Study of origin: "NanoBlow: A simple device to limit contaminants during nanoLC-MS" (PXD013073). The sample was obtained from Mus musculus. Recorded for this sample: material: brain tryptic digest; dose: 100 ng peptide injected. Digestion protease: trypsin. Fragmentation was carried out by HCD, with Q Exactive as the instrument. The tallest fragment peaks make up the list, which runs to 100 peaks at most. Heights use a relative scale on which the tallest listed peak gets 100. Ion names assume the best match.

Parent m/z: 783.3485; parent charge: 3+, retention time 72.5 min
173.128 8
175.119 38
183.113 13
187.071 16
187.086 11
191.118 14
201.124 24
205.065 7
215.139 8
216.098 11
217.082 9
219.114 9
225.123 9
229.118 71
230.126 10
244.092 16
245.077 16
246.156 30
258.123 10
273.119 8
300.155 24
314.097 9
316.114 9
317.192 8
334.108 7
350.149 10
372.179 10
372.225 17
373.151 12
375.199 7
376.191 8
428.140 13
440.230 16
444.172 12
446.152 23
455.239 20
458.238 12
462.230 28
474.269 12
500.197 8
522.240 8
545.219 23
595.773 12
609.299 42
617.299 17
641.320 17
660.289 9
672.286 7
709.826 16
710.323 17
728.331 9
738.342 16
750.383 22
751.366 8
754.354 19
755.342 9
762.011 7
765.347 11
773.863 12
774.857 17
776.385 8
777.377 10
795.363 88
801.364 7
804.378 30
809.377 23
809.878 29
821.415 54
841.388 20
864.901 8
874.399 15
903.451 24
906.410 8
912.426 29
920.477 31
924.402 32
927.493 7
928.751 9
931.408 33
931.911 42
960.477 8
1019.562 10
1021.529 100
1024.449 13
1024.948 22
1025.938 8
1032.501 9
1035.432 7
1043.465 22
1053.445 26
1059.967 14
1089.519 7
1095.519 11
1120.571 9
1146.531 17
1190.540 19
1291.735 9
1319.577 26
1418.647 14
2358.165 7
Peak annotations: y1 175.119; a2 201.124; b2 229.118; y2 246.156; b3 300.155; int. DEA 316.114; y3 317.192; int. DAW 373.151; int. DEAQ 444.172; y10++ 522.240; y11++ 595.773; y6 617.299; y12++ 660.289; y13++ 709.826; y13++ 13C 710.323; y7 754.354; y14-NH3++ 765.347; y14++ 773.863; y15++ 809.377; y15++ 13C 809.878; y8 841.388; y9 912.426; y17++ 931.408; y17++ 13C 931.911; y18++ 1024.449; y18++ 13C 1024.948; y10 1043.465; y19++ 1059.967; y11 1190.540; y12 1319.577; y13 1418.647
Proposed sequence: LDAWDEAQVEFMASHGNEAAR isolated at M+1
Confidence in the match: 90%
Also possible: none
Modifications: none; Elemental formula: C100H147N29O35S; Monoisotopic mass: 2346.0335 Da; Explained intensity: 37%; Protein match: ArfGAP with dual PH domains 1 (Adap1, E9PY16); Position in protein: 62-82; Protein's organism: Mus musculus; Precursor neutral mass: 2347.024 Da (M+1 peak)